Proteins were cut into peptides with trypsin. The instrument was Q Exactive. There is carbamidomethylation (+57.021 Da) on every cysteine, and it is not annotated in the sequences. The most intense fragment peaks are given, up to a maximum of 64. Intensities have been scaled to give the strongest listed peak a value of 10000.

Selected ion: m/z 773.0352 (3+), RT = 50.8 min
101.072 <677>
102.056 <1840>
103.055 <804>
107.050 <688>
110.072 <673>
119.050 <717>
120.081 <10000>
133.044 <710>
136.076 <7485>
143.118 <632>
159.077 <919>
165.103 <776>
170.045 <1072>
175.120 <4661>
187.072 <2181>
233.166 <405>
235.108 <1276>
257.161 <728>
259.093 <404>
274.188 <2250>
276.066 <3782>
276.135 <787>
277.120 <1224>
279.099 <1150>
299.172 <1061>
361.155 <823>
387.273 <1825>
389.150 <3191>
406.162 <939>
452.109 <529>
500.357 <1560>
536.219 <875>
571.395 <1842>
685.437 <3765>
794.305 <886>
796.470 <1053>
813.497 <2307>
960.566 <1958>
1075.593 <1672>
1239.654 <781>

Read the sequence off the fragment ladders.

With m/z 773.0352 and charge 3+, the precursor has a neutral mass of 2316.084 Da.

y series from the C-terminal end, starting value H2O + H+ (19.018):
y1 175.120: +156.102 = R
y2 274.188: +99.068 = V
y3 387.273: +113.085 = L/I
y4 500.357: +113.084 = L/I
y5 571.395: +71.038 = A
y6 685.437: +114.042 = N
y7 813.497: +128.060 = Q
y8 960.566: +147.069 = F
y9 1075.593: +115.027 = D
Subtracting the last y ion from MH+: 1241.50 = a gap (residues unknown)

b series, N-terminal residue first, counted from a proton (1.007):
b2 276.066: +275.059 = a gap consistent with C(+57.02) + D
b3 389.150: +113.084 = L/I
b4 536.219: +147.069 = F
b6 794.305: +258.086 = perhaps E + E

b 794.305 plus y 1075.593 differs from the neutral mass plus two protons by 448.20 = a gap (residues unknown)

Together the steps give {275.059}LF{258.086}{448.20}DFQNALLVR, with each open stretch written as its mass. Leu and Ile weigh the same, so both are written L.

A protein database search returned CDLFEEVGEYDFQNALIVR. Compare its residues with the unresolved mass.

- C(+57.02)D: calculated 275.058, observed 275.059
- EE: calculated 258.085, observed 258.086
- VGEY: calculated 448.196, observed 448.20
Calculated mass 2316.073 Da; observed 2316.084 Da.

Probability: 99%
Interpreted peaks: 101.072: imm Q, 102.056: imm E, 120.081: imm F, 133.044: a1, 136.076: imm Y, 159.077: int. GE-CO, 175.120: y1, 187.072: int. GE, 257.161: y2-NH3, 259.093: int. EE, 274.188: y2, 276.066: b2, 276.135: int. FQ, 277.120: int. FE, 279.099: int. YD, 299.172: int. NAL, 361.155: a3, 387.273: y3, 389.150: b3, 406.162: int. FEE, 500.357: y4, 536.219: b4, 571.395: y5, 685.437: y6, 794.305: b6, 796.470: y7-NH3, 813.497: y7, 960.566: y8, 1075.593: y9